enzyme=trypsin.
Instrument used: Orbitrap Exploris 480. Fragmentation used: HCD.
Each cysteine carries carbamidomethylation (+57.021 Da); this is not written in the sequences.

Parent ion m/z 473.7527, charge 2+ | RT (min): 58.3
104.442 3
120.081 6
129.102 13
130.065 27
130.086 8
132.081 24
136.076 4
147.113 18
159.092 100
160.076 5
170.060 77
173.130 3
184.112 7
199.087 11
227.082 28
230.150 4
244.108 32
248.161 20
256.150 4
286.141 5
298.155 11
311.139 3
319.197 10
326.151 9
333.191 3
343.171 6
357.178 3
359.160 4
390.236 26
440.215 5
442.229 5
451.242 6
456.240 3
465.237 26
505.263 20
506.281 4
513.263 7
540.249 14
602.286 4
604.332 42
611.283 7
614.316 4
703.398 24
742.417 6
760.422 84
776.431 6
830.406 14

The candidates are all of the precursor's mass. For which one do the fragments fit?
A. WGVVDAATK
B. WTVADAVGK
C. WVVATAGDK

A
Series b and y, matched ions: 9 for A, 2 for B and 2 for C.

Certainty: 99%
Fragment annotation:
y1-H2O	129.102
y1-NH3	130.086
y1	147.113
immonium W	159.092
y2-H2O	230.150
b2	244.108
y2	248.161
internal VDA	286.141
y3	319.197
internal VDAA	357.178
internal DAAT	359.160
y4	390.236
precursor-NH3++	465.237
y5	505.263
y6	604.332
y7	703.398
y8-H2O	742.417
y8	760.422